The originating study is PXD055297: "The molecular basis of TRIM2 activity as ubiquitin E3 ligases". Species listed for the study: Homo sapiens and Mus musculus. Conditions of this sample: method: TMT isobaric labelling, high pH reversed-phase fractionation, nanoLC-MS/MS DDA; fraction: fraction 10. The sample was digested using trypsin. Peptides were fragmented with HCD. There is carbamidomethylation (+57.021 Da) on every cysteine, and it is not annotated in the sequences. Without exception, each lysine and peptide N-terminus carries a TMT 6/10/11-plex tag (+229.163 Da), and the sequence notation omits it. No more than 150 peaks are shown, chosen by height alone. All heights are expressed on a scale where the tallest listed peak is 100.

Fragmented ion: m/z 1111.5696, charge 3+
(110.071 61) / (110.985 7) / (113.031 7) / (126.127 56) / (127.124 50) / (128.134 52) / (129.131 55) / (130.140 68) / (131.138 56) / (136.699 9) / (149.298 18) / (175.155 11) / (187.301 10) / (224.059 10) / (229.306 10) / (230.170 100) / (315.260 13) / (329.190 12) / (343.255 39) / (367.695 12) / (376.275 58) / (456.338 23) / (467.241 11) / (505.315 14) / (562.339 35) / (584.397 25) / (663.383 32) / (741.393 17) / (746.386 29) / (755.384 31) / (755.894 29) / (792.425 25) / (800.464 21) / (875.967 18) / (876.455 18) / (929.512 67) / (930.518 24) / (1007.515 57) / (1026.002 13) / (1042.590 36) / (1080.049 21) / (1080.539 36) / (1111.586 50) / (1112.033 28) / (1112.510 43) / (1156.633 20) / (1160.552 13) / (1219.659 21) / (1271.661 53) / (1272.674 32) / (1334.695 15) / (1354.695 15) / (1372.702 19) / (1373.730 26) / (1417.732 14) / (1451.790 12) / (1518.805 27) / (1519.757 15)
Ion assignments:
376.275  y1
505.315  y2
562.339  y3
663.383  y4
792.425  y5
1007.515  y7
1219.659  y9
1334.695  y10
343.255  b1
456.338  b2
584.397  b3
800.464  b5
929.512  b6
1042.590  b7
1156.633  b8
1271.661  b9
1372.702  b10
755.384  b11^2+
875.967  b13^2+
1417.732  y11-64
1080.539  y17-17^2+
1354.695  b10-18
746.386  b11-18^2+
315.260  a1
110.071  immonium H
230.170  tag ion
126.127  reporter ion
127.124  reporter ion
128.134  reporter ion
129.131  reporter ion
130.140  reporter ion
131.138  reporter ion
930.518  b6 iso1
1272.674  b9 iso1
Ranking:
  LIQSEEINDTHIQTM[+15.9949]DLVSQETGEK (99%)
Modifications: oxidation on M15 | Calculated monoisotopic mass: 3331.6859 Da | Precursor error: +0.3 ppm | Bond coverage: 19 of 24 | Protein's organism: Mus musculus | Measured neutral mass: 3331.687 Da | Order not fixed by the main ion series: S4-E5, I12-Q13, T14-M15, L17-V18, S19-Q20